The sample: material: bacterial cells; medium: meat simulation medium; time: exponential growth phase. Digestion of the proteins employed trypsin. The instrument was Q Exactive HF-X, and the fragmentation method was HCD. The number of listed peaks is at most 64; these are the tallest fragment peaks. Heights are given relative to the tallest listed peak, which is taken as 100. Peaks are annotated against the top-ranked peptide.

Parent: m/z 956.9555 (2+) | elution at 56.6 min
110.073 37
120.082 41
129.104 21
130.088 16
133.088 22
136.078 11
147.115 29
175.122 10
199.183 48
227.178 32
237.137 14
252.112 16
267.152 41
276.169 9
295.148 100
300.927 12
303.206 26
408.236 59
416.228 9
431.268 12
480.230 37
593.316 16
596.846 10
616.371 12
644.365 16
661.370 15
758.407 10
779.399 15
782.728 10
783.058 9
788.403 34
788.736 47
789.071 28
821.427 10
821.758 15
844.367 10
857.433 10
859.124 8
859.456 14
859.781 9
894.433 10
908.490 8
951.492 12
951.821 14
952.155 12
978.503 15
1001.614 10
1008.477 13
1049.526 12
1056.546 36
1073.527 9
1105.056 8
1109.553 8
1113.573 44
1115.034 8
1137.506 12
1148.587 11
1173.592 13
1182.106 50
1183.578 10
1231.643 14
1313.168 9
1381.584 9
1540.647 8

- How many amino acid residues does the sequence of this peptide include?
  The peptide is 16 residues long.

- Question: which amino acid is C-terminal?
  Arginine, i.e. R.

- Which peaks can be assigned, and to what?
  imm(F): 120.082
y1: 175.122
a2: 199.183
b2: 227.178
y2: 276.169
y4-CH4SO: 416.228
b4: 431.268
y4: 480.230
y5: 593.316
y6: 779.399
y7: 894.433
y8: 1008.477
y9: 1137.506
y11: 1381.584

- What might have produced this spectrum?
  LIFGTDEENDWLGM[+15.9949]TR 99%
Probable co-eluting peptide: FFLVHNGVIENYDELRDTYLQGVK/3 at m/z 957.17, with y1 147.115, b2 295.148, y3 303.206, b3 408.236, b5 644.365, b6 758.407